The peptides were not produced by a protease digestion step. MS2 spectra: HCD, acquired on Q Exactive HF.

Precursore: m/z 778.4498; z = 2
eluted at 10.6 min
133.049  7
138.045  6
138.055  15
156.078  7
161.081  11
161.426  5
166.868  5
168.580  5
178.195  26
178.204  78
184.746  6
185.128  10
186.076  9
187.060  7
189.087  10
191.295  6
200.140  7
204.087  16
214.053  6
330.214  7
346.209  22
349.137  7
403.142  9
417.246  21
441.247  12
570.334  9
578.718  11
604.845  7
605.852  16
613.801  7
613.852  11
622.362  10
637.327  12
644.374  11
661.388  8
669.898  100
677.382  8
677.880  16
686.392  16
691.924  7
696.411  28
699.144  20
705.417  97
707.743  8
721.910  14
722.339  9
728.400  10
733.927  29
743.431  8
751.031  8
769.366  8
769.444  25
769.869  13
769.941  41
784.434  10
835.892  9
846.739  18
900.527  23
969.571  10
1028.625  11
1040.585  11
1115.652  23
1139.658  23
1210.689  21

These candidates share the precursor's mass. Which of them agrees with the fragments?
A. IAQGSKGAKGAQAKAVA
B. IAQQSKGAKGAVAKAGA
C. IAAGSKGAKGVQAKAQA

B; IAQQSKGAKGAVAKAGA.

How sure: 0.99
Annotation: 346.209 = y4, 417.246 = y5, 644.374 = y8, 900.527 = y11, 1028.625 = y12, 1115.652 = y13, 622.362 = y14 2+, 686.392 = y15 2+, 721.910 = y16 2+, 185.128 = b2, 441.247 = b4, 784.434 = b8, 1040.585 = b11, 1139.658 = b12, 570.334 = b12 2+, 1210.689 = b13, 605.852 = b13 2+, 669.898 = b14 2+, 705.417 = b15 2+, 733.927 = b16 2+, 613.852 = y14-NH3 2+, 677.382 = y15-H2O 2+, 677.880 = y15-NH3 2+, 661.388 = b14-NH3 2+, 696.411 = b15-H2O 2+, 769.444 = prec-H2O 2+, 769.941 = prec-NH3 2+, 200.140 = int(AK)